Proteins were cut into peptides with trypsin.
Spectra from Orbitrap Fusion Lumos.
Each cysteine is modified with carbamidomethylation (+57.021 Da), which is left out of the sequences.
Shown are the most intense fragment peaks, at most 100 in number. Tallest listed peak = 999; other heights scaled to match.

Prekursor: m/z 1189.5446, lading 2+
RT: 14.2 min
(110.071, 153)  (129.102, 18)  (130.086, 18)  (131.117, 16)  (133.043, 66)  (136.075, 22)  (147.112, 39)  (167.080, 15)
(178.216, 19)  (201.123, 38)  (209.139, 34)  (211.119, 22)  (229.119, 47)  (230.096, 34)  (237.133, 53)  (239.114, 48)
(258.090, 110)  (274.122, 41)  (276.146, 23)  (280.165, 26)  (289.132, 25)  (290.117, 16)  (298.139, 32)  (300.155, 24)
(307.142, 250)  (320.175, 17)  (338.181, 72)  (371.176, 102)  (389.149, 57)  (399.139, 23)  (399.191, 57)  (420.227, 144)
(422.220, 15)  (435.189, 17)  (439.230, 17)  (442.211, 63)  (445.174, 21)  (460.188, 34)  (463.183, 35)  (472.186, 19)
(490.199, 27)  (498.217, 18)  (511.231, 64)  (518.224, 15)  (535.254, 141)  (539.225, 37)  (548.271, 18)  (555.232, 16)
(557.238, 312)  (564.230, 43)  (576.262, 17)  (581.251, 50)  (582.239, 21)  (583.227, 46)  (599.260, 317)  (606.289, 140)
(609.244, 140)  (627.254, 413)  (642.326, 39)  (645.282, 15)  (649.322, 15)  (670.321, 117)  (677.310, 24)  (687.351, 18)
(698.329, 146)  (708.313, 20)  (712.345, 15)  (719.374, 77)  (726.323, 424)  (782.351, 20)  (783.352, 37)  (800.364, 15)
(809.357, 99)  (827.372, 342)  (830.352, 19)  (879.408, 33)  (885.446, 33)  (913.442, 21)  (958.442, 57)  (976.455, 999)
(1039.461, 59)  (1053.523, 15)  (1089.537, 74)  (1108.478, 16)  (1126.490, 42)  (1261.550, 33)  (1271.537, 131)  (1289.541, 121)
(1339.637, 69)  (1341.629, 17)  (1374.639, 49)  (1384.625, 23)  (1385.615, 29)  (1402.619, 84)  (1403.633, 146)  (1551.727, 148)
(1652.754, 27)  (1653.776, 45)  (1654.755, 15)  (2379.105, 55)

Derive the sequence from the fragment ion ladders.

The precursor at m/z 1189.5446 with charge 2+ has a neutral mass of 2377.075 Da.

y ions read from the C-terminal end; the starting point is water plus a proton (19.018):
y1 147.112: +128.094 = K
y2 307.142: +160.030 = C(+57.02)
y3 420.227: +113.085 = L/I
y4 535.254: +115.027 = D
y5 606.289: +71.035 = A
y6 719.374: +113.085 = L/I
y7 879.408: +160.034 = C(+57.02)
y8 976.455: +97.047 = P
y9 1089.537: +113.082 = L/I
y11 1339.637: +250.100 = maybe S + Y; order not shown
y13 1551.727: +212.090 = maybe D + P; order not shown
Mass difference, last y ion to MH+: 826.35 = an open gap

The b-ion series, read from the N-terminus, with a start of 1.007 (one proton):
b2 229.119: +228.112 = maybe D + L/I, or E + V, or M + P; order not shown
b3 389.149: +160.030 = C(+57.02)
b4 490.199: +101.050 = T
b5 627.254: +137.055 = H
b6 726.323: +99.069 = V
b7 827.372: +101.049 = T
b9 1039.461: +212.089 = maybe D + P; order not shown
b10 1126.490: +87.029 = S
b11 1289.541: +163.051 = Y
b12 1402.619: +113.078 = L/I

These steps get as far as <gap 228.112>CTHVT<gap 212.089>SYLPCLADLCK, leaving the gaps open. Any L could be I.

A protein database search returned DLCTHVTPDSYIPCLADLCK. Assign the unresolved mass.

The gap of 228.112 is DL, calculated 228.111.
The gap of 212.089 is PD, calculated 212.080.
Its calculated mass is 2377.075 Da, and the precursor gives 2377.075.

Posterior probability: 0.99
Peak assignments: 147.11 = y1 | 307.14 = y2 | 420.23 = y3 | 535.25 = y4 | 606.29 = y5 | 719.37 = y6 | 879.41 = y7 | 976.46 = y8 | 1089.54 = y9 | 1339.64 = y11 | 670.32 = y11 2+ | 1551.73 = y13 | 1652.75 = y14 | 229.12 = b2 | 389.15 = b3 | 490.20 = b4 | 627.25 = b5 | 726.32 = b6 | 827.37 = b7 | 1039.46 = b9 | 1126.49 = b10 | 1289.54 = b11 | 645.28 = b11 2+ | 1402.62 = b12 | 830.35 = b14 2+ | 129.10 = y1-H2O | 130.09 = y1-NH3 | 289.13 = y2-H2O | 290.12 = y2-NH3 | 518.22 = y4-NH3 | 958.44 = y8-H2O | 472.19 = b4-H2O | 609.24 = b5-H2O | 708.31 = b6-H2O | 809.36 = b7-H2O | 1108.48 = b10-H2O | 1271.54 = b11-H2O | 1384.63 = b12-H2O | 201.12 = a2 | 599.26 = a5 | 698.33 = a6 | 1261.55 = a11 | 1374.64 = a12 | 209.14 = internal-HV-CO | 211.12 = internal-TH-CO | 230.10 = internal-PC-CO | 237.13 = internal-HV | 239.11 = internal-TH | 258.09 = internal-PC | 274.12 = internal-LC | 300.16 = internal-LAD | 338.18 = internal-THV | 371.18 = internal-IPC | 439.23 = internal-THVT | 442.21 = internal-PCLA | 460.19 = internal-CLAD | 463.18 = internal-PDSY | 557.24 = internal-PCLAD | 576.26 = internal-PDSYI | 110.07 = immonium H | 133.04 = immonium C(cam) | 136.08 = immonium Y